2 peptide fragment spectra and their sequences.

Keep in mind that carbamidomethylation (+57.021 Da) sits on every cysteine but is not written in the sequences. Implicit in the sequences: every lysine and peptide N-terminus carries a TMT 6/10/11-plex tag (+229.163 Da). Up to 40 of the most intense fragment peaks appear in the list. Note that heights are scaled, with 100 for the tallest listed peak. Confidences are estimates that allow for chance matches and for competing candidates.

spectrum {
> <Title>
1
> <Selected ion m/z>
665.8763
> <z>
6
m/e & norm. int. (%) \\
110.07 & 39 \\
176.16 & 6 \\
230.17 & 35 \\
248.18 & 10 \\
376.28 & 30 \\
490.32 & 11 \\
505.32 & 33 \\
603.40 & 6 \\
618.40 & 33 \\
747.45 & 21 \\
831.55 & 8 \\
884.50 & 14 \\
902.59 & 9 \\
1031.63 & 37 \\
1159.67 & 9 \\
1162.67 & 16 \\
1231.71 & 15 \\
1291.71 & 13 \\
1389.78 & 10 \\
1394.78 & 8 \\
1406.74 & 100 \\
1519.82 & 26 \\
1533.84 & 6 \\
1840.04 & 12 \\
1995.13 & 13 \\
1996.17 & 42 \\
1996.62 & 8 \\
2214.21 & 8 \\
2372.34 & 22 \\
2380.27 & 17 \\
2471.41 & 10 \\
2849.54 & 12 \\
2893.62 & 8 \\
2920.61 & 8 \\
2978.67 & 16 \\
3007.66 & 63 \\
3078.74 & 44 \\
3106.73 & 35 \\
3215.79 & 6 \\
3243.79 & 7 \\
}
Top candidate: MLKAEMEDLVSSKDDVGKNVHELEK
How sure: 0.99
Monoisotopic mass: 3989.2192 Da | Intensity explained: 76% | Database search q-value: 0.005 | Order taken from the database: M1-K3, S11-D15, V16-K18
Peak identities:
110.07	imm(H)
230.17	cleaved tag
376.28	y(1)
505.32	y(2)
618.40	y(3)
747.45	y(4)
831.55	b(3)
884.50	y(5)
902.59	b(4)
1031.63	b(5)
1162.67	b(6)
1291.71	b(7)
1406.74	b(8)
1519.82	b(9)
2372.34	y(15)
2380.27	b(15)
2471.41	y(16)
2893.62	b(18)
3007.66	b(19)
3078.74	a(20)
3106.73	b(20)
3215.79	a(21)
3243.79	b(21)

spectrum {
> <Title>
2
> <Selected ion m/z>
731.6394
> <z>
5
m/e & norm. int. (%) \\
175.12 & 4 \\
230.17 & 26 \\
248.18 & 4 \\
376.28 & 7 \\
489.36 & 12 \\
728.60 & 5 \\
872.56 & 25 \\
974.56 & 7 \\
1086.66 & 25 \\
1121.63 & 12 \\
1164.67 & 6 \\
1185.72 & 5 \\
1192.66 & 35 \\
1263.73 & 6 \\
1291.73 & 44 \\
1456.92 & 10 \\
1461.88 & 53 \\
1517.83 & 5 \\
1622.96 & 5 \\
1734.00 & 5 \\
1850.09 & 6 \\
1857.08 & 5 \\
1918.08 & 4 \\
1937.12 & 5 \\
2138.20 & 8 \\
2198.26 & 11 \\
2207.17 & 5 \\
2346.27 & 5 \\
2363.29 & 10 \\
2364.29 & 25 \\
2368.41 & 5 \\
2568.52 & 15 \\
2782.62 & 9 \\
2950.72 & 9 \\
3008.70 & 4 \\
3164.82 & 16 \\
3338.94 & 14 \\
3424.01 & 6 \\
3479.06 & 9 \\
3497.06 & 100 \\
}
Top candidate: IKGDVDVTGPKVEGDLKGPEVDLK
How sure: 0.90
Monoisotopic mass: 3653.1629 Da | Intensity explained: 27% | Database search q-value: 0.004 | Order taken from the database: I1-D4, V5-D6, G9-K11, V12-D15, L16-D22
Peak identities:
230.17	cleaved tag
376.28	y(1)
489.36	y(2)
872.56	b(4)
1086.66	b(6)
1185.72	b(7)
1456.92	y(9)
1857.08	y(13)
2198.26	b(15)
2368.41	y(16)
2568.52	y(18)
2782.62	y(20)

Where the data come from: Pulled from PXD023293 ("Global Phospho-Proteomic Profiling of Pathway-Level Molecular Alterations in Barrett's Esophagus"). organism=Homo sapiens. The digestion used trypsin. Instrument: Q Exactive HF-X. Fragment peaks have been charge-reduced to 1+ wherever their charge could be determined.